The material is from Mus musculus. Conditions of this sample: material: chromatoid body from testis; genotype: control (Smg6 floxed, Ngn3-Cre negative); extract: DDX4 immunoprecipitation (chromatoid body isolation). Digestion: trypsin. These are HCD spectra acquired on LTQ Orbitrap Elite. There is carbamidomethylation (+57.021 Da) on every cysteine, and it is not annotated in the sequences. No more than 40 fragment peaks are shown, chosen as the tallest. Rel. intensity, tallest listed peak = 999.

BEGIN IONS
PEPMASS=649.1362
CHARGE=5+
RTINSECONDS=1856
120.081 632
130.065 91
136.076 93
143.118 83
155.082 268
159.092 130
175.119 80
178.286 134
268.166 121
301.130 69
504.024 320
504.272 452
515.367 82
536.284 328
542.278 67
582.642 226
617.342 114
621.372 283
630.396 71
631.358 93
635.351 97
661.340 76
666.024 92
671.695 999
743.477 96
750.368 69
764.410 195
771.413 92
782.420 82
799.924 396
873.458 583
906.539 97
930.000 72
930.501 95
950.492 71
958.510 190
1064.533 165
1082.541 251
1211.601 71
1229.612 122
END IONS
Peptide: EAALHIFWNFPGIFGNQQQHYLDVIKR, fairly confident
Elemental formula: C153H221N41O38
Theoretical neutral mass: 3240.6621 Da
Mass error: -5.4 ppm
Share of listed intensity explained: 73%
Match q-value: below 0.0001
From protein: Importin-5 (Ipo5, Q8BKC5)
Order not shown by the fragments: E1-I6, W8-N9, N16-H20, V24-K26
Annotated peaks: y17+++ 671.695, F immonium 120.081, y14++ 873.458, y13++ 799.924, internal PG 155.082, b9 1082.541, y14+++ 582.642, b7-H2O 764.410, y16++ 958.510, b9-H2O 1064.533, W immonium 159.092, b10 1229.612, internal PGI 268.166, b6-H2O 617.342, y7 906.539, b6 635.351, y6 743.477, y15++ isotope 930.501, Y immonium 136.076, y12++ 771.413, y4 515.367, b7 782.420, y1 175.119, y15++ 930.000, b8-H2O 950.492, y5 630.396, b10-H2O 1211.601, internal WN 301.130